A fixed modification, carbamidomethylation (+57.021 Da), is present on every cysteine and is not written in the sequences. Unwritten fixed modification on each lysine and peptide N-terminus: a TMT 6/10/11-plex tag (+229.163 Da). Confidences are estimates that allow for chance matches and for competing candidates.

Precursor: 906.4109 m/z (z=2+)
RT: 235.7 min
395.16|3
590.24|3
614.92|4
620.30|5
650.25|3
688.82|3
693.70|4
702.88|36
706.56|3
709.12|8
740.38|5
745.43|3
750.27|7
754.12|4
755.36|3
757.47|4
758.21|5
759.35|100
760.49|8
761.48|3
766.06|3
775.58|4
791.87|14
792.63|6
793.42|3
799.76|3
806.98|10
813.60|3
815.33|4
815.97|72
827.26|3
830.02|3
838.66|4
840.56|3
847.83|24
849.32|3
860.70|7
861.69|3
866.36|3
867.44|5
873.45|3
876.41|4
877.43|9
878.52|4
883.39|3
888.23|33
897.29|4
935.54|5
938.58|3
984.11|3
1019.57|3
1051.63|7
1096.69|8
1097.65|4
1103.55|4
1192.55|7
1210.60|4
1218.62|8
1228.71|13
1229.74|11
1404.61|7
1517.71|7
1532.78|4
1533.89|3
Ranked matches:
#1 CETPCPEDWLLY | 0.90
Elemental formula: C78[13C]4H119N16[15N]O25S2; Monoisotopic mass: 1810.8109 Da; Mass error: -2.0 ppm; Precursor neutral mass: 1810.807 Da; Cleavage: one end was not made by the enzyme
Ion assignments: 620.30 b3, 849.32 a5, 877.43 b5, 878.52 b5 isotope, 935.54 y7, 1103.55 b7, 1192.55 y9, 1218.62 b8, 1517.71 b10

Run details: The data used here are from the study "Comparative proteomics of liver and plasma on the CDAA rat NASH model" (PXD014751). Sample from Rattus norvegicus. The enzyme used for digestion was trypsin. Mass spectrometer Orbitrap Fusion Lumos, fragmentation CID. Fragment tolerance: 0.5 m/z.